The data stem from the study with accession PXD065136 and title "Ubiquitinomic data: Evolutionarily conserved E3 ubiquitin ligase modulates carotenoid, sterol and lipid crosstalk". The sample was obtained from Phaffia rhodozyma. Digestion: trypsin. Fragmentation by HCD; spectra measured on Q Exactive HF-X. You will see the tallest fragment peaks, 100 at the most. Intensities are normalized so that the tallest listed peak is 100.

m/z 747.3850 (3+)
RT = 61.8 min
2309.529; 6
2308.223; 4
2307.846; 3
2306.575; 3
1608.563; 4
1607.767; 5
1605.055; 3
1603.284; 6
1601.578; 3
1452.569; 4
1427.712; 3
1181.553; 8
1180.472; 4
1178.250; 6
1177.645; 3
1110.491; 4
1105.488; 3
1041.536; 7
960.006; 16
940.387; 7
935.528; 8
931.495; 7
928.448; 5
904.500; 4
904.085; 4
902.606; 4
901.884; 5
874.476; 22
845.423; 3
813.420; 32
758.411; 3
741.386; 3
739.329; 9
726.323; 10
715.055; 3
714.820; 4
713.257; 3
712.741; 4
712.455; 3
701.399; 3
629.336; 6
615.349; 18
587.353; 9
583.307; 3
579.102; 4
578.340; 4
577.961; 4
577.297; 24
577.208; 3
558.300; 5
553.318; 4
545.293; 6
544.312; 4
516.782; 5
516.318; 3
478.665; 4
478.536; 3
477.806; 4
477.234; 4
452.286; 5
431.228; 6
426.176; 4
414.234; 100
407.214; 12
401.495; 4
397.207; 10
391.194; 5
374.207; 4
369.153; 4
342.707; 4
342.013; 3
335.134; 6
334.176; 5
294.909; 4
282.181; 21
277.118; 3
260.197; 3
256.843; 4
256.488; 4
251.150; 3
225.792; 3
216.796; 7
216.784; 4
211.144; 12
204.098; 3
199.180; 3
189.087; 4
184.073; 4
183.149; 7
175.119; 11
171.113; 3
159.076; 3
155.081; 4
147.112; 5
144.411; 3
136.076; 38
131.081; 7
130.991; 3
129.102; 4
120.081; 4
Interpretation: SAYGNPVRPGLSIDPSAQSAPR - 99%
Chemical formula: C96H154N30O32; Monoisotopic mass: 2239.1345 Da; Mass error: -0.6 ppm; Bond coverage: 11 of 21; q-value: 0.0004; Protein match: Calcium calmodulin-dependent protein kinase kinase (A0A0F7SG07); Location: 695-716; Protein's organism: Phaffia rhodozyma; Neutral mass: 2239.133 Da
Ions assigned: 175.119 -> y1+, 558.300 -> y5+, 629.336 -> y6+, 813.420 -> y8+, 407.214 -> y8++, 928.448 -> y9+, 1041.536 -> y10+, 874.476 -> y17++, 931.495 -> y18++, 960.006 -> y19++, 159.076 -> b2+, 845.423 -> b8+, 131.081 -> a2+, 741.386 -> p-H2O+++, 335.134 -> internal-YGN, 583.307 -> internal-PGLSID, 136.076 -> imm Y